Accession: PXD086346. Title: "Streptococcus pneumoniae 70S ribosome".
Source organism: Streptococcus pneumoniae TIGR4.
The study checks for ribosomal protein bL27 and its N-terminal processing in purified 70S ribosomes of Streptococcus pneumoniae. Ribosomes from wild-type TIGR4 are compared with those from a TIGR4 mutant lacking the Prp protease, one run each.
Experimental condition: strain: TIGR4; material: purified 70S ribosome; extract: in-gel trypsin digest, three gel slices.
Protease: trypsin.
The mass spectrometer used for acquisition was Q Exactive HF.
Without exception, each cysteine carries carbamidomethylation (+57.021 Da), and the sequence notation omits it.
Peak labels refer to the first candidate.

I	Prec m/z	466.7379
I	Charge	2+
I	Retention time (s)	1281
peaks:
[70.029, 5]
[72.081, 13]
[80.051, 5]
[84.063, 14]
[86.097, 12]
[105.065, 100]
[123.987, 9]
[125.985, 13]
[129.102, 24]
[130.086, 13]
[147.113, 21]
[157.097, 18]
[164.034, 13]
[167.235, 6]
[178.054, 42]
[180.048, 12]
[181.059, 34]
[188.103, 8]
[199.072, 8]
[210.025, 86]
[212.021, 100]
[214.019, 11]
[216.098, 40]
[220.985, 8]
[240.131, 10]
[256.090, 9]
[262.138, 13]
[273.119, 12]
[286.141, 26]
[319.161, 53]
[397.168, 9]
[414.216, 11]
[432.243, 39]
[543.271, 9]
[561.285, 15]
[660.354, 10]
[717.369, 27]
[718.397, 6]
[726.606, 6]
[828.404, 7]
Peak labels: 147.113 y1, 262.138 y2, 319.161 y3, 432.243 y4, 561.285 y5, 660.354 y6, 717.369 y7, 216.098 b2, 273.119 b3, 129.102 y1-H2O, 130.086 y1-NH3, 543.271 y5-H2O, 828.404 y8-NH3, 414.216 y8-H2O++, 199.072 b2-NH3, 256.090 b3-NH3, 188.103 a2, 286.141 internal-GVE, 72.081 V immonium, 86.097 L/I immonium
ID: SQGVEIGDK
Est. probability: 99%
Other candidates: none close
Modifications: none
Molecular formula: C38H65N11O16
Calculated mass: 931.4611 Da
Cleavages seen: 7 of 8
Protein: DNA-directed RNA polymerase subunit beta' (rpoC, Q97NQ8)
Residues: 1059-1067
Organism: Streptococcus pneumoniae